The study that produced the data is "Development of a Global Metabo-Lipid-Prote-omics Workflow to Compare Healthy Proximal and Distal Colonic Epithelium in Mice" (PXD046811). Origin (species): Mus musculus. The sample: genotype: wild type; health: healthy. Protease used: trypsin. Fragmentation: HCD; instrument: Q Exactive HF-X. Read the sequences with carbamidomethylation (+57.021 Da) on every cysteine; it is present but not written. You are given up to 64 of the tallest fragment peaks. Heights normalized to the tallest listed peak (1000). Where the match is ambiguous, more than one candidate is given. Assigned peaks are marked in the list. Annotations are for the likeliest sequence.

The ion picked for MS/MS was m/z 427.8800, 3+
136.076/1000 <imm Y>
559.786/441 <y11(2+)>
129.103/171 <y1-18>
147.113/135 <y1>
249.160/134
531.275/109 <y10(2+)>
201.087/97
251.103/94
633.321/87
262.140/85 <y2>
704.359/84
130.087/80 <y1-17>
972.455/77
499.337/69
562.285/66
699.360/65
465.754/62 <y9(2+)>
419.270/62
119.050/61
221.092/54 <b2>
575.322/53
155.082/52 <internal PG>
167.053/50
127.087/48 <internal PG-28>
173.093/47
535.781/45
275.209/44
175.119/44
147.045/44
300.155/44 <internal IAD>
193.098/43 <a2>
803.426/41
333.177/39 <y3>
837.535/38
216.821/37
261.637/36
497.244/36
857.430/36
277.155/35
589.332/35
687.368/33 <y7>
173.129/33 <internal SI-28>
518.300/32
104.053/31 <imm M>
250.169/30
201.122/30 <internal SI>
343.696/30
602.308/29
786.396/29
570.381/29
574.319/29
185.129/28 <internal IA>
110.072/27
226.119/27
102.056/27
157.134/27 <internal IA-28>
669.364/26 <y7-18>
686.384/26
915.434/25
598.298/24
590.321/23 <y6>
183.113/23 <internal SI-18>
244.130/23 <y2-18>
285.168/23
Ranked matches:
1) YGMSRPGSIADK (very high)
Calculated monoisotopic mass: 1280.6183 Da | Protein: Large ribosomal subunit protein uL24m (Mrpl24, Q9CQ06) | Protein's organism: Mus musculus | Observed mass: 1280.618 Da
Looks chimeric with: YLAEVAAGDDKK, charge 3, m/z 427.22; its peaks: y2 275.209, b2 277.155, y5 562.285, y6 633.321, y7 704.359, y8 803.426